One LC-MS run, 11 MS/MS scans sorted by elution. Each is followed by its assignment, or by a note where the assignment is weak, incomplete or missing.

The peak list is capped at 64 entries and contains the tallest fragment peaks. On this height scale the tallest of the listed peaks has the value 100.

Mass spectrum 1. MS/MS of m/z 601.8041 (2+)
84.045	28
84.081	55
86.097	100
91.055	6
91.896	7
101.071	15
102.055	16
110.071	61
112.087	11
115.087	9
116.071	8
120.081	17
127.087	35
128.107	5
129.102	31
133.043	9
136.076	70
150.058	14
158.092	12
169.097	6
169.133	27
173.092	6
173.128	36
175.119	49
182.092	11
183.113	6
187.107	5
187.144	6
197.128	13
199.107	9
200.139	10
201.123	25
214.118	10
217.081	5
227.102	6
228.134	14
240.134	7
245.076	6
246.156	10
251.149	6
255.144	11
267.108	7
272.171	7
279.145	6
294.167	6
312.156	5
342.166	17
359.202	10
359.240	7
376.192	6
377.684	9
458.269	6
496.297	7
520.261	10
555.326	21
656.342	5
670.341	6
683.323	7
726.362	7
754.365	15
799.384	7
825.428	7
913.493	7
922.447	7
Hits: {"RHPEYAVSLM": "60%"}
Neutral mass: 1201.594 Da
Interpreted peaks:
84.05  imm. E-18
86.10  imm. L/I
102.06  imm. E
110.07  imm. H
112.09  imm. R-17
136.08  imm. Y
150.06  y1
294.17  b2
342.17  b5(2+)
377.68  b6(2+)
520.26  b4
683.32  b5
726.36  a6
754.37  b6
922.45  b8-18

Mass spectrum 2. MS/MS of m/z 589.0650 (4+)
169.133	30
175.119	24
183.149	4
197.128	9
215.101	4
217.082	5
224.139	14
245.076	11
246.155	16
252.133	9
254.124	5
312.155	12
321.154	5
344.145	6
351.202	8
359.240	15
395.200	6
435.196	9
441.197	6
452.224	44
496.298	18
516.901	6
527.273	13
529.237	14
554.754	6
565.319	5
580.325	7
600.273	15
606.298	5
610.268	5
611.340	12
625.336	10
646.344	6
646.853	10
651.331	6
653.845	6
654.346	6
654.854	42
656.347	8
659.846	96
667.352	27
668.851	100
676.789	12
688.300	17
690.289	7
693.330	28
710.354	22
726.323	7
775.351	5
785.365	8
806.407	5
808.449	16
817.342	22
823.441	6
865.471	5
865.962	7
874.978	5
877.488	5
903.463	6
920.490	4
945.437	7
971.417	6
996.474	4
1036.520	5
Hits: {"NREEAPSLRPVSPPISK[+43.0058]GGYR": "90%"}
Molecular formula: C101H165N33O32 | Theoretical neutral mass: 2352.2298 Da | Matched intensity: 54% | Protein: Fibrinogen beta chain (FGB, A0A6I9IIK3) | Taxon: Vicugna pacos | Neutral mass: 2352.231 Da | Residues whose order the peaks leave open: N1-E4, P6-R9, P10-V11, G19-Y20
Interpreted peaks:
169.13  internal PV-28
175.12  y1
197.13  internal PV
254.12  b2-17
321.15  y2-17
395.20  y3
435.20  y4-17
452.22  y4
527.27  b9(2+)
529.24  b4
600.27  b5
606.30  y5-17
625.34  b11(2+)
659.85  b12-18(2+)
668.85  b12(2+)
693.33  y6-17
710.35  y6
806.41  y7-17
823.44  y7
865.96  b16(2+)
877.49  y16(2+)
903.46  y8-17
920.49  y8
1036.52  b9-17

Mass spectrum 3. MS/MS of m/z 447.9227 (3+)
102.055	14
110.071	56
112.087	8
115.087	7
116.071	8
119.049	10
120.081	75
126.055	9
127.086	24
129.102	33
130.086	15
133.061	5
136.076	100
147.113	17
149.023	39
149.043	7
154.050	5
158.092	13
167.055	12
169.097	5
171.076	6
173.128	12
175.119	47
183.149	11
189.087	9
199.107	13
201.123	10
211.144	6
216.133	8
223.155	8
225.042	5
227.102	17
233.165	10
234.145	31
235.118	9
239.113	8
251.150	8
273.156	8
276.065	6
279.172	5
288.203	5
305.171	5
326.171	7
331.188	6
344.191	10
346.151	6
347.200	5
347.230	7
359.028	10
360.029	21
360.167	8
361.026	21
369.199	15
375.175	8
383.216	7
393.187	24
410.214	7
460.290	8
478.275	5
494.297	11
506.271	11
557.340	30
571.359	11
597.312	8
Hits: {"K[+43.0058]THIPEVFLSK": "85%"}
Molecular formula: C62H100N16O17 | Theoretical neutral mass: 1340.7452 Da | Matched intensity: 34% | Protein: Vitamin D-binding protein (GC, A0ABM5E801) | Taxon: Vicugna pacos | Neutral mass: 1340.746 Da | Residues whose order the peaks leave open: K1-T2, I4-V7
Interpreted peaks:
102.06  imm. E
110.07  imm. H
120.08  imm. F
129.10  y1-18
130.09  y1-17
147.11  y1
216.13  y2-18
234.15  y2
273.16  b2
326.17  internal PEV
347.23  y3
393.19  b3-17
410.21  b3
494.30  y4
506.27  b4-17

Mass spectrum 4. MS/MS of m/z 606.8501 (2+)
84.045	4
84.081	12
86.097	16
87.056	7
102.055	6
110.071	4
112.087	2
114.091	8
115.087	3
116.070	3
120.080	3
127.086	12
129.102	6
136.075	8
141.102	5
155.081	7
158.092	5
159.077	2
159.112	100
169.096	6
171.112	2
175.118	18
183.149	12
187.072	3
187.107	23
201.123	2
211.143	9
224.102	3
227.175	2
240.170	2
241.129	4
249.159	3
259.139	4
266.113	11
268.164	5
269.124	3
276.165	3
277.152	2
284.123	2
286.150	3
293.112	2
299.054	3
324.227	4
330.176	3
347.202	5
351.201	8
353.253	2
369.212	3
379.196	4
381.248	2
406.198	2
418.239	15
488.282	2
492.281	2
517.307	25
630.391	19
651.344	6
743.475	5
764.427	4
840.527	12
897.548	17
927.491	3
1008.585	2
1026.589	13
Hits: {"SVEGPLLVAATR": "99%"}
Molecular formula: C53H93N15O17 | Theoretical neutral mass: 1211.6874 Da | Matched intensity: 76% | Protein: Albumin (ALB, A0A6I9IHM8) | Taxon: Vicugna pacos | Neutral mass: 1211.686 Da | Cleavage: one end was not made by the enzyme | Residues whose order the peaks leave open: S1-V2
Interpreted peaks:
84.05  imm. E-18
86.10  imm. L/I
102.06  imm. E
112.09  imm. R-17
127.09  internal GP-28
155.08  internal GP
158.09  y1-17
159.08  internal EG-28
159.11  a2
169.10  b2-18
171.11  internal VA
175.12  y1
183.15  internal PL-28
187.07  internal EG
187.11  b2
211.14  internal PL
227.18  internal LL
259.14  y2-17
266.11  internal EGP-18
268.16  internal GPL
276.17  y2
284.12  internal EGP
324.23  internal PLL
330.18  y3-17
347.20  y3
381.25  internal GPLL
418.24  y4
517.31  y5
630.39  y6
743.48  y7
840.53  y8
897.55  y9
1008.59  y10-18
1026.59  y10

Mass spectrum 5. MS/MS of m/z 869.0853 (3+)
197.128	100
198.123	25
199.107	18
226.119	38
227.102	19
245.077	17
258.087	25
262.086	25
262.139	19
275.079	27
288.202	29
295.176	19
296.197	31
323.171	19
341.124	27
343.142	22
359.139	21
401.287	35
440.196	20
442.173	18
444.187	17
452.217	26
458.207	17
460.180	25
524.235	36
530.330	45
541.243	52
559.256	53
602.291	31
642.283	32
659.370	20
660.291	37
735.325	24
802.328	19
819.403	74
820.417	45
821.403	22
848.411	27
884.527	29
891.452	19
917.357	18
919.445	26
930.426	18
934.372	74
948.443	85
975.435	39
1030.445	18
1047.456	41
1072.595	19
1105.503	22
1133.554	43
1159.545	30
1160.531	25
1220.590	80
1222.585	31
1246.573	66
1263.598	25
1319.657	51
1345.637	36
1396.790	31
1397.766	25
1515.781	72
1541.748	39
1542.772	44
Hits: unknown
Neutral mass: 2604.234 Da

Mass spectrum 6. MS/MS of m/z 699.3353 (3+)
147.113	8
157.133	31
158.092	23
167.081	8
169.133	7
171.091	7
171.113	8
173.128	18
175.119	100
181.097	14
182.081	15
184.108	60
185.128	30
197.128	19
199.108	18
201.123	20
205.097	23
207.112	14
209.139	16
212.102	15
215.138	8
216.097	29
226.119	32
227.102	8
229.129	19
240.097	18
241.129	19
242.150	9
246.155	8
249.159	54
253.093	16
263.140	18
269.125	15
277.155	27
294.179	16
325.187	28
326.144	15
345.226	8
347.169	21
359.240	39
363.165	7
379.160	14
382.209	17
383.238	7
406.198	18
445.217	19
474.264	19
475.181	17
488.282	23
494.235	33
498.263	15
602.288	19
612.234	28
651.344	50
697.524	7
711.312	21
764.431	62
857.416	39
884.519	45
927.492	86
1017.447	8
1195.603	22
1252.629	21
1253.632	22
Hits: {"IAFSQYLQQC[+57.0215]PFDDHVK": "80%"}
Neutral mass: 2094.984 Da
Interpreted peaks:
147.11  y1
157.13  a2
185.13  b2
383.24  y3
498.26  y4
857.42  y7
1017.45  y8

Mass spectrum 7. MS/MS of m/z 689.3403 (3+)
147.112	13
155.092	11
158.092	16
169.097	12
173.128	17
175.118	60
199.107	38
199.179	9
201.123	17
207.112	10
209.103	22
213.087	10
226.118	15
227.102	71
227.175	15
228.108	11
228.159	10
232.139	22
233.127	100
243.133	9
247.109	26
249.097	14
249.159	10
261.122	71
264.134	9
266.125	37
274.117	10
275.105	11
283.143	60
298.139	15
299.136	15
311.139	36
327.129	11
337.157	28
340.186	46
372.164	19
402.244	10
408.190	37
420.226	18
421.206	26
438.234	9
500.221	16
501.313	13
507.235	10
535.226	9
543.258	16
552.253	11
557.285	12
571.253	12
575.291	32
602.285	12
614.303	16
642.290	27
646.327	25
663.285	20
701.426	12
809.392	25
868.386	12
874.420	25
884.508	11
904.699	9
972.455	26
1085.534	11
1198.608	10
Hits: {"PYFYAPELLYYAHQYK": "99%"}
Molecular formula: C104H136N20O25 | Theoretical neutral mass: 2064.9985 Da | Matched intensity: 41% | Protein: Albumin (ALB, A0A6I9IHM8) | Taxon: Vicugna pacos | Neutral mass: 2064.999 Da | Cleavage: one end was not made by the enzyme | Residues whose order the peaks leave open: P1-Y2, P6-E7, Q14-Y15
Interpreted peaks:
147.11  y1
233.13  a2
261.12  b2
298.14  internal APE
340.19  internal PEL
372.16  internal YAH
408.19  b3
421.21  y3-17
438.23  y3
500.22  internal YAHQ
535.23  internal YYAH
543.26  a4
557.29  y4-18
571.25  b4
575.29  y4
642.29  b5
646.33  y5
809.39  y6
868.39  b7
972.46  y7
1085.53  y8
1198.61  y9

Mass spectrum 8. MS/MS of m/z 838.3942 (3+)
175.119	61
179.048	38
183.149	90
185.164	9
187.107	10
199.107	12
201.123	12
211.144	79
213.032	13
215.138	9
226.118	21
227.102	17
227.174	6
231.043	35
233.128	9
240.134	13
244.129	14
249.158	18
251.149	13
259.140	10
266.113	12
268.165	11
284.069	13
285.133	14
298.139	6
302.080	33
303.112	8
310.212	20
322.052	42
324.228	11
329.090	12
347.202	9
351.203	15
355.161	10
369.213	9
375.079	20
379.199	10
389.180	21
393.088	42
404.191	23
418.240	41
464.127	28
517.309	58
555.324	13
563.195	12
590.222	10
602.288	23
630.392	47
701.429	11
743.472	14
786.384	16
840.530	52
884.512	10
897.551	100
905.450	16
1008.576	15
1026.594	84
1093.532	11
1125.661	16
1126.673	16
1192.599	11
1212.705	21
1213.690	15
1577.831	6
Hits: {"C[+57.0215]C[+57.0215]AAVDKEGC[+57.0215]FSVEGPLLVAATR at M+3": "90%"}
Molecular formula: C105H172N30O35S3 | Theoretical neutral mass: 2509.1764 Da | Matched intensity: 40% | Protein: Albumin (ALB, A0A6I9IHM8) | Taxon: Vicugna pacos | Neutral mass: 2512.161 Da (M+3 peak) | Residues whose order the peaks leave open: C1-S12, A21-T22
Interpreted peaks:
175.12  y1
226.12  internal AAT-18
244.13  internal AAT
259.14  y2-17
268.17  internal GPL
303.11  internal C[+57.0215]AA
324.23  internal PLL
347.20  y3
418.24  y4
517.31  y5
630.39  y6
743.47  y7
840.53  y8
897.55  y9
1008.58  y10-18
1026.59  y10
1125.66  y11
1126.67  y11 iso1

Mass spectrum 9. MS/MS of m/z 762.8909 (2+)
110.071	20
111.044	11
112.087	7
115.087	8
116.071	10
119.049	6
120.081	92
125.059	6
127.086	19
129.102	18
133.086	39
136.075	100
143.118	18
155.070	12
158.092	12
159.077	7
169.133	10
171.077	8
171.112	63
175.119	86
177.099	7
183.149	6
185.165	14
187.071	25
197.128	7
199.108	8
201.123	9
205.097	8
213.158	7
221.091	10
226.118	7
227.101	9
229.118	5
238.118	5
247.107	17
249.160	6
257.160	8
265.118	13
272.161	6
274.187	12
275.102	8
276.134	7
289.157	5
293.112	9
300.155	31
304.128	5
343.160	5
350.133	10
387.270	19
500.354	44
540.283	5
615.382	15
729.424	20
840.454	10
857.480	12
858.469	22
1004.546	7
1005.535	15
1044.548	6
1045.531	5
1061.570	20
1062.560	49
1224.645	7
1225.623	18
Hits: {"LGEYGFQ[+0.9840]NDILVR": "95%"}
Molecular formula: C69H105N17O22 | Theoretical neutral mass: 1523.7620 Da | Matched intensity: 72% | Protein: Albumin (ALB, A0A6I9IHM8) | Taxon: Vicugna pacos | Neutral mass: 1523.767 Da | Residues whose order the peaks leave open: L1-G2
Interpreted peaks:
112.09  imm. R-17
120.08  imm. F
136.08  imm. Y
143.12  a2
158.09  y1-17
159.08  internal GE-28
171.11  b2
175.12  y1
185.17  internal LV-28
187.07  internal GE
201.12  internal DI-28
205.10  internal GF
213.16  internal LV
221.09  internal YG
229.12  internal DI
257.16  y2-17
265.12  internal EY-28
272.16  a3
274.19  y2
275.10  internal EY-18
293.11  internal EY
300.16  b3
343.16  internal NDI
350.13  internal GEY
387.27  y3
500.35  y4
615.38  y5
729.42  y6
840.45  y7-18
858.47  y7
1005.54  y8
1044.55  y9-18
1045.53  y9-17
1062.56  y9
1225.62  y10

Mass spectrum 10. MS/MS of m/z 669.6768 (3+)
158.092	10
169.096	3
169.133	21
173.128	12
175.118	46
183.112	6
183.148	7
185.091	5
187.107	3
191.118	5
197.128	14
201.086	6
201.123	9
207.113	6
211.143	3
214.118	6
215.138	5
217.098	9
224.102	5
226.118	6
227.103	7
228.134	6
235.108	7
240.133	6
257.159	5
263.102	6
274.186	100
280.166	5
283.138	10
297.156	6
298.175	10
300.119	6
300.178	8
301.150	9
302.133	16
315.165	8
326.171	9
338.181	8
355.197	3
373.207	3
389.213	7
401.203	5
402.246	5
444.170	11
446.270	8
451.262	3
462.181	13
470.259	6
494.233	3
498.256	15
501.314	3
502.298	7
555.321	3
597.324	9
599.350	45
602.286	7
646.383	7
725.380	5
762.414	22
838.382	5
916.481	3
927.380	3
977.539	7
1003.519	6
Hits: {"EALGDAQQSVRLDDSFVR at M+1": "40%"}
Neutral mass: 2006.009 Da (M+1 peak)
Interpreted peaks:
158.09  y1-17
175.12  y1
201.09  b2
257.16  y2-17
274.19  y2
297.16  internal QSV-18
315.17  internal QSV
725.38  y12(2+)

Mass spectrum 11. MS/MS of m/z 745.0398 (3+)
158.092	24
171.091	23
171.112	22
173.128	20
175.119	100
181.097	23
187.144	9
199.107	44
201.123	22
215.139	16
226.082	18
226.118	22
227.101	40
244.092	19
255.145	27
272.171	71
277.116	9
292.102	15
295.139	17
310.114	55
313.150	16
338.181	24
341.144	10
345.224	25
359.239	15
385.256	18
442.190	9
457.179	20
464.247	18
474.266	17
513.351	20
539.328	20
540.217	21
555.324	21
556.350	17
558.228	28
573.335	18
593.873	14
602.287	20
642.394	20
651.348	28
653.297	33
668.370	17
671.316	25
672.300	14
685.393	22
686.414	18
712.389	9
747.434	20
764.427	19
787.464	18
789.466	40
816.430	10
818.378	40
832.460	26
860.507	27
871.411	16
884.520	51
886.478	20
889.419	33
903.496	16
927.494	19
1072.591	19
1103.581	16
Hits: {"DGHFTLFAPTNEAFEK[+43.0058]LPR": "90%"}
Molecular formula: C102H149N27O30 | Theoretical neutral mass: 2232.0964 Da | Matched intensity: 57% | Protein: Periostin (POSTN, A0A6I9IEU4) | Taxon: Vicugna pacos | Neutral mass: 2232.098 Da | Residues whose order the peaks leave open: D1-H3, P9-E12
Interpreted peaks:
158.09  y1-17
171.11  internal PT-28
175.12  y1
181.10  internal PT-18
187.14  internal TL-28
199.11  internal PT
215.14  internal TL
226.08  internal NE-18
244.09  internal NE
255.15  y2-17
272.17  y2
277.12  internal FE
292.10  b3-18
295.14  internal PTN-18
310.11  b3
313.15  internal PTN
385.26  y3
442.19  internal PTNE
457.18  b4
539.33  y4-17
540.22  b5-18
556.35  y4
558.23  b5
653.30  b6-18
668.37  y5-17
671.32  b6
685.39  y5
818.38  b7
832.46  y6
871.41  b8-18
886.48  y7-17
889.42  b8
903.50  y7

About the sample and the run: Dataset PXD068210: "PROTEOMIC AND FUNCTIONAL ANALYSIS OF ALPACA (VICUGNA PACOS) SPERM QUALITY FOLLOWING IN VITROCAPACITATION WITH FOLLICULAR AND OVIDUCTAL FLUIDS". The sample derives from Vicugna pacos. Experimental condition: material: follicular fluid; time: preovulatory (7-9 mm follicles). Digestion protease: trypsin. Spectra were recorded on Q Exactive using HCD fragmentation.